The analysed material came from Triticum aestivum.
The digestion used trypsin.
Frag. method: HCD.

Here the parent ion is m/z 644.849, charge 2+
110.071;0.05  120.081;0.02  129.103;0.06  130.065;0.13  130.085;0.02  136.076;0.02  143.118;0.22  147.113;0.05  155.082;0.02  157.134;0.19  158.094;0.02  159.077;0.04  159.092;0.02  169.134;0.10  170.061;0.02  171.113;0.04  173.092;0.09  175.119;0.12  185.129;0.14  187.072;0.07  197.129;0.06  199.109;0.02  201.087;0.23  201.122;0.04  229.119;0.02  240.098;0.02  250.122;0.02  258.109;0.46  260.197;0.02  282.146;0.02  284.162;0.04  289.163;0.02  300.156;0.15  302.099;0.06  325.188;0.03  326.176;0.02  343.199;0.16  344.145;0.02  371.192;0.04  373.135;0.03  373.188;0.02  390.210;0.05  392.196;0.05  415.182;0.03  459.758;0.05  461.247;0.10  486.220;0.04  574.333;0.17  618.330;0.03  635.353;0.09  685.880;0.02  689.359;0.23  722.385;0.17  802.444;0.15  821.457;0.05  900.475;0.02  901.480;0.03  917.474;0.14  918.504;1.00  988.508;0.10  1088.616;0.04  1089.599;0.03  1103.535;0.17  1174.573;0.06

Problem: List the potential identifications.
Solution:
  AEGIPVSPYTVR 99%

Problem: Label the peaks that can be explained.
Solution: 175.119 y1 | 635.353 y5 | 722.385 y6 | 821.457 y7 | 918.504 y8 | 459.758 y8++ | 1088.616 y10 | 201.087 b2 | 258.109 b3 | 371.192 b4 | 158.094 y1-NH3 | 618.330 y5-NH3 | 901.480 y8-NH3 | 240.098 b3-H2O | 173.092 a2 | 343.199 a4 | 143.118 int(GI-CO) | 159.077 int(EG-CO) | 169.134 int(PV-CO) | 171.113 int(GI) | 187.072 int(EG) | 197.129 int(PV) | 201.122 int(TV) | 282.146 int(EGI-H2O) | 284.162 int(PVS) | 300.156 int(EGI) | 136.076 imm. Y

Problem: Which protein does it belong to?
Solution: tripeptidyl-peptidase II (LOC123145014, A0A3B6QIX7), residues 691 to 702; it is shared, with other genes numbering 3.